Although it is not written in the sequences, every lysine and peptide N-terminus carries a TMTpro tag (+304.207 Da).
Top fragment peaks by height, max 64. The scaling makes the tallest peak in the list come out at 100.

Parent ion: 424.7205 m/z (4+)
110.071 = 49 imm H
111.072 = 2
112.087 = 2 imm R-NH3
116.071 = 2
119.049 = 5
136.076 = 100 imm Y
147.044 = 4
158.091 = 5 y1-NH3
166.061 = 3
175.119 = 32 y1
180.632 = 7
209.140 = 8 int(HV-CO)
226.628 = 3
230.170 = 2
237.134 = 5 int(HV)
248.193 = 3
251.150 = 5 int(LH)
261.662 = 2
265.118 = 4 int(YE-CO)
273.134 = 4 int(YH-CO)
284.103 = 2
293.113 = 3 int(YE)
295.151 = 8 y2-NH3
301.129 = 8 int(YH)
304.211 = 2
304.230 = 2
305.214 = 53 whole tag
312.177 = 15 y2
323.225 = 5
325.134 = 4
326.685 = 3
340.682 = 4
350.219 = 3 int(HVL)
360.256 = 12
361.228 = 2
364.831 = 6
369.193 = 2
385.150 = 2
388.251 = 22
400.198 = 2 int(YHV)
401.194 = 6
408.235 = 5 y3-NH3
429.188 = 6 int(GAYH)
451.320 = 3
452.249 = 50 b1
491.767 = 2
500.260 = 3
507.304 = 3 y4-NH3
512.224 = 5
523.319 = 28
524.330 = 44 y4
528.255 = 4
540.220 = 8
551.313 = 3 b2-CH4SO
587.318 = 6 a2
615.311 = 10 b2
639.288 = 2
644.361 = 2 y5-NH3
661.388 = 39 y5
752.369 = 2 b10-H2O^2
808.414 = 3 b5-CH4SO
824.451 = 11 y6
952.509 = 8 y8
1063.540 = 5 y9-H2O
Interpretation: M[+15.9949]YEGAYHVLHR (very high)
Chemical formula: C70[13C]7H115N19[15N]2O20S
Calculated monoisotopic mass: 1694.8524 Da
Precursor error: +0.3 ppm
Share of listed intensity explained: 76%
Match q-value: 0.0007
Organism: Mus musculus
Observed mass: 1694.853 Da
Residues the ladder does not order: G4-A5, V8-L9

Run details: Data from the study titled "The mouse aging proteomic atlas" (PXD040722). Organism: Mus musculus. Recorded for this sample: strain: C57BL/6J; genotype: wild type; mixed in run: ages 6, 15, 24 and 30 months. The digestion used trypsin. Instrument | Orbitrap Fusion Lumos.